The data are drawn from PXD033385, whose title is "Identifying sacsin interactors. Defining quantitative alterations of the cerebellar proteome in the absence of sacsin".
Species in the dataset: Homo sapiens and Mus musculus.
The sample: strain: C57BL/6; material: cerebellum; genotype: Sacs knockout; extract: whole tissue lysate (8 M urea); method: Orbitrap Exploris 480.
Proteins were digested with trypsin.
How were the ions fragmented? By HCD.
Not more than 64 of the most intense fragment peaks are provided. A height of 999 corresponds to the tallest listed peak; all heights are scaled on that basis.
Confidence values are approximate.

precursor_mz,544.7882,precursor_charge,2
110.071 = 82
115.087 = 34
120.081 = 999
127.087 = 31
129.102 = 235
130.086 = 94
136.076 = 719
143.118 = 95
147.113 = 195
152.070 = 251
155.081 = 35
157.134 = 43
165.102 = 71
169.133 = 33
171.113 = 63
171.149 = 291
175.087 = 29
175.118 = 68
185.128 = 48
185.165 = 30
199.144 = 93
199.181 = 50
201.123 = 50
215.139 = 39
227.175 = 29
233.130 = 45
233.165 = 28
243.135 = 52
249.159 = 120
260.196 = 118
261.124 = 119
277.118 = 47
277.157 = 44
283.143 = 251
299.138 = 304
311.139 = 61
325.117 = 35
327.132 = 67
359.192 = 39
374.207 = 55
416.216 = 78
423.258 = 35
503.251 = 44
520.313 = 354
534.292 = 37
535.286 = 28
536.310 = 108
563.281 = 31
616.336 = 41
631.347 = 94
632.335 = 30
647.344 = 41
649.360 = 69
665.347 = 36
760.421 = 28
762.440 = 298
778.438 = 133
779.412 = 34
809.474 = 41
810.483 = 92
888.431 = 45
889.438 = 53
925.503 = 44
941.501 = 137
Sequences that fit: unidentified